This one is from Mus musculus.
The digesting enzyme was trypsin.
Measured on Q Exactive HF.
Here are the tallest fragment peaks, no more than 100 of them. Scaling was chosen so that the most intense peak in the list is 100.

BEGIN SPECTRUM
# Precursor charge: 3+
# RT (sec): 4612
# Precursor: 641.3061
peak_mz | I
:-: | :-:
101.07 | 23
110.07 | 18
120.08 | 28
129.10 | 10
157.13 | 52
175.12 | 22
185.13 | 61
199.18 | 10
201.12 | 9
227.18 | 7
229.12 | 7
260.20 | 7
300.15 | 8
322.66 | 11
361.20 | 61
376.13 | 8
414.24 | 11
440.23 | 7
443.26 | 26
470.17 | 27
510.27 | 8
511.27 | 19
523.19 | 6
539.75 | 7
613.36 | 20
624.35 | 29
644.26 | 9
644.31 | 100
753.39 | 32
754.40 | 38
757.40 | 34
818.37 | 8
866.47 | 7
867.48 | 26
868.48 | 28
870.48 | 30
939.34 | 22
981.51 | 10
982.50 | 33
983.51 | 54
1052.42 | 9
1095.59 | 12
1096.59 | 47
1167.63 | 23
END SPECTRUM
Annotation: y1+ +R 175.12; y2+ +W 361.20; y5+ +PAD 644.31; y5++ 322.66; y6+ +L 757.40; y7+ +L 870.48; b4+ 523.19; b7+ +C(cam)QQ 939.34; b8+ +L 1052.42; internal C(cam)QS 376.13; Q immonium 101.07; F immonium 120.08
Peptide call: FC(cam)QSC(cam)QQLLLPADWR
Confidence in the match: 99%
Close rivals: n/a
Modified residues: carbamidomethylation on C2 and carbamidomethylation on C5
Molecular formula: C84H128N24O24S2
Precursor mass error: -0.5 ppm
Matched intensity: 35%
Taxon: Mus musculus
Observed mass: 1920.896 Da
Order not fixed by the main ion series: F1-S4, C5-Q7, P11-D13